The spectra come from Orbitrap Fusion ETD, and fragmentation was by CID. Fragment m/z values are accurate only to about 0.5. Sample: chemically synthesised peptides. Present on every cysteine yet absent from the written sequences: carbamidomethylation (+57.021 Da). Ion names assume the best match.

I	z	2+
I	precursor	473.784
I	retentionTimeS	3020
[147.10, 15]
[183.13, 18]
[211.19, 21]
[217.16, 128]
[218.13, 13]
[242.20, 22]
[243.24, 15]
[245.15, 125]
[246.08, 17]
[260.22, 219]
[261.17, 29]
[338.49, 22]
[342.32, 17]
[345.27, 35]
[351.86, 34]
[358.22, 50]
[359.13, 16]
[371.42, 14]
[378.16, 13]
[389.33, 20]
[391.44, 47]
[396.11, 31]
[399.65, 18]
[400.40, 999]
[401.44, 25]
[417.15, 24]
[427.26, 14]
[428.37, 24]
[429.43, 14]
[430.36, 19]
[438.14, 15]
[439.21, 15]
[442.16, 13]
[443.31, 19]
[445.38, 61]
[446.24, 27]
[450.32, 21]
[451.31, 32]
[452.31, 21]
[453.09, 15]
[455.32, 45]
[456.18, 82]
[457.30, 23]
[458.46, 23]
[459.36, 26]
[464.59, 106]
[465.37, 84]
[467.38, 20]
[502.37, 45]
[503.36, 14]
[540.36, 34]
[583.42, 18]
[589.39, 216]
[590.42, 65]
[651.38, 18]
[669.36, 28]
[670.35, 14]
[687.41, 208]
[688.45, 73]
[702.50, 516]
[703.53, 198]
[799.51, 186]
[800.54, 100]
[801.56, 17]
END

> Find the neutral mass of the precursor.
Mass (neutral) 945.553 Da, computed as (m/z − 1.00728) × 2.

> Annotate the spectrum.
260.22 is y2 +LK; 502.37 is y4 +LE; 589.39 is y5 +S; 702.50 is y6 +L; 351.86 is y6^2; 799.51 is y7 +P; 400.40 is y7^2; 245.15 is b2 +FP; 358.22 is b3 +L; 445.38 is b4 +S; 687.41 is b6 +LE; 242.20 is y2-H2O; 540.36 is b5-H2O; 669.36 is b6-H2O; 217.16 is a2; 464.59 is parent-H2O^2; 359.13 is b3 isotope; 503.36 is y4 isotope; 590.42 is y5 isotope; 670.35 is b6-H2O isotope; 688.45 is b6 isotope; 703.53 is y6 isotope

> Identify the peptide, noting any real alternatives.
FPLSLELK, probability 99%

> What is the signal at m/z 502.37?
m/z 502.37 represents y4, namely the last 4 residues (LELK), charge 1+.